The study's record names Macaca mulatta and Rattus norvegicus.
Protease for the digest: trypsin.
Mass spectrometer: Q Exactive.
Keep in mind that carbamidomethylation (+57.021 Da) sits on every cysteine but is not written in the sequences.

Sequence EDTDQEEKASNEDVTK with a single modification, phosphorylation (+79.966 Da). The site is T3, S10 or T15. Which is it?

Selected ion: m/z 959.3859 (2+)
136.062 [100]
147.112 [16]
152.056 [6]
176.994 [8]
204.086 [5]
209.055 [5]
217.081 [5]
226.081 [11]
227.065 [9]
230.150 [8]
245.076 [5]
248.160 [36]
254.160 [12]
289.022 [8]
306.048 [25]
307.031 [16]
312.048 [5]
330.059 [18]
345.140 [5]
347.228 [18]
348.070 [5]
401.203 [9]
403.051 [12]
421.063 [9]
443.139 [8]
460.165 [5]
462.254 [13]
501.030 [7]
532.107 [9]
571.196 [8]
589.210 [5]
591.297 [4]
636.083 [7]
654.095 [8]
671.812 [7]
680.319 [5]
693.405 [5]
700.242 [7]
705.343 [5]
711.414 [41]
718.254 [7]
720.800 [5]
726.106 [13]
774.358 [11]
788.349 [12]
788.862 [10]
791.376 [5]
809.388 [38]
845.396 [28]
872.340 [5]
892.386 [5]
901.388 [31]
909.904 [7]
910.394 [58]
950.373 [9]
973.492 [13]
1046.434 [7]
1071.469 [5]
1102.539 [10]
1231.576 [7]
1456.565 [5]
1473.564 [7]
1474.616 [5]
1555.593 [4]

The peptide is EDTDQEEKAS[+79.9663]NEDVTK; the site is S10. ion(s): y2 at 248.160, y3 at 347.228 and y4 at 462.254 | fits: S10 | does not fit: T15. What is seen for b6 at 718.254, b9 at 1046.434 and y9 at 1071.469 fits S10 and does not fit T3.

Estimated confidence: 99%
Identified fragments: 147.112 (y1), 217.081 (a2), 227.065 (b2-H2O), 230.150 (y2-H2O), 245.076 (b2), 248.160 (y2), 345.140 (internal TDQ), 347.228 (y3), 443.139 (b4-H2O), 460.165 (internal DTDQ), 462.254 (y4), 571.196 (b5-H2O), 589.210 (b5), 591.297 (y5), 680.319 (y12-H3PO4++), 700.242 (b6-H2O), 705.343 (y6), 718.254 (b6), 720.800 (y12-NH3++), 774.358 (y7-H3PO4), 788.349 (y14-H3PO4++), 845.396 (y8-H3PO4), 872.340 (y7), 910.394 (parent-H3PO4++), 950.373 (parent-H2O++), 973.492 (y9-H3PO4), 1046.434 (b9), 1071.469 (y9), 1102.539 (y10-H3PO4), 1231.576 (y11-H3PO4), 1473.564 (b13-H3PO4)